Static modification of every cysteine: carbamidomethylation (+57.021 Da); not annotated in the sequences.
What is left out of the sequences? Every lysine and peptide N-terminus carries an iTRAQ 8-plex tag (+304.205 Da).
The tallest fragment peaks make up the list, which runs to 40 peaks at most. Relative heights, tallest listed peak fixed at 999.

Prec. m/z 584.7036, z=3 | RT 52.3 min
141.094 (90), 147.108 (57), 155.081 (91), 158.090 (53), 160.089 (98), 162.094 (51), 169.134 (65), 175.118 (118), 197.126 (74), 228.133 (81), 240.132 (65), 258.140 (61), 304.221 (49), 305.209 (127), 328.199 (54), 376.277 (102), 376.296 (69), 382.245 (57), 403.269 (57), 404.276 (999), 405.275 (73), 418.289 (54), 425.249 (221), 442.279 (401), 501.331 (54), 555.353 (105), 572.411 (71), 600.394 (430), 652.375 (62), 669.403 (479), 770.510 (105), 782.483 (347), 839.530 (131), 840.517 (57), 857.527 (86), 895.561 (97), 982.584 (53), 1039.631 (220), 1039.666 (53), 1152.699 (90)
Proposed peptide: VPVLGSLLNLPGIR
Probability: 0.99
Modifications: only the fixed ones
Molecular formula: C74[13C]7H142N21[15N]O20
Intensity explained: 84%
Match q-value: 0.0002
Species: Mus musculus
Neutral mass: 1751.089 Da
Order not fixed by the main ion series: P11-I13
Annotated peaks: y1 = 175.118, y4 = 442.279, y5 = 555.353, y6 = 669.403, y7 = 782.483, y8 = 895.561, y9 = 982.584, y10 = 1039.631, y11 = 1152.699, b1 = 404.276, b2 = 501.331, b3 = 600.394, b5 = 770.510, b6 = 857.527, y1-NH3 = 158.090, y3-NH3 = 328.199, y4-NH3 = 425.249, y6-NH3 = 652.375, b6-H2O = 839.530, a1 = 376.277, a3 = 572.411, internal-PG = 155.081, internal-PV-CO = 169.134, internal-PV = 197.126, internal-LN = 228.133, cleaved tag = 305.209

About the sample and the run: The sample was obtained from Mus musculus. Experimental condition: material: cultured fibroblast cells; time: 24 h treatment; medium: DMEM with 10% fetal bovine serum; mixed in run: normal NIH-3T3 and Ras-transformed NIH-3T3 cells treated with vehicle (DMSO), geldanamycin, PU-H71 or pochoxime A. The protein sample was treated with trypsin for digestion. The mass spectrometer used for acquisition was TripleTOF 5600.